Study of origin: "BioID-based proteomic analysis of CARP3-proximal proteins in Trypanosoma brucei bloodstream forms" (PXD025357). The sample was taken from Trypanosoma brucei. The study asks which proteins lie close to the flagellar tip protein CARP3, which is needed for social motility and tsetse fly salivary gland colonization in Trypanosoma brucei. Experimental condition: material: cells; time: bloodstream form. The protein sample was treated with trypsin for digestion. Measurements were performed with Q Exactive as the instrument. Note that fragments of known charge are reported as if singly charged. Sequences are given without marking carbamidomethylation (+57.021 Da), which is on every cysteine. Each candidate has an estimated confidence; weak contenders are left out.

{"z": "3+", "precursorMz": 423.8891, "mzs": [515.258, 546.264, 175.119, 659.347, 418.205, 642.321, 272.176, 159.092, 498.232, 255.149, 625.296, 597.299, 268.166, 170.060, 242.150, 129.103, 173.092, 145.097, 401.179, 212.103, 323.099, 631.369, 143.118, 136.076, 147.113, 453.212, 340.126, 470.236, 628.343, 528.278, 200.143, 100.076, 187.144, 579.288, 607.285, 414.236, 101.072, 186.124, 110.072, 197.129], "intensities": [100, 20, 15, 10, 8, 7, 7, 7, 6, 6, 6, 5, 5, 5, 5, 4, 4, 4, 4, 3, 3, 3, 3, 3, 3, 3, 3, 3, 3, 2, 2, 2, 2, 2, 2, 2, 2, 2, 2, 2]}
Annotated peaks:
y1 +R: 175.119
y3 +NE: 418.205
y4 +P: 515.258
y5 +L: 628.343
b2 +AT: 173.092
b4 +LQ: 414.236
b5 +N: 528.278
b6 +N: 642.321
y3-17: 401.179
y4-17: 498.232
b3-18: 268.166
b6-17: 625.296
a2: 145.097
int. PN: 212.103
int. LQ: 242.150
int. LQNN: 470.236
immonium Q: 101.072
Peptide call: ATLQNNLPNER
How sure: confident
Lower-ranked matches: none found
Monoisotopic mass: 1268.6473 Da; Mass error: -1.4 ppm; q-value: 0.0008; Source protein: Glyceraldehyde-3-phosphate dehydrogenase, glycosomal (P22512); Protein's organism: Trypanosoma brucei; Order not fixed by the main ion series: A1-T2, L3-Q4, N9-E10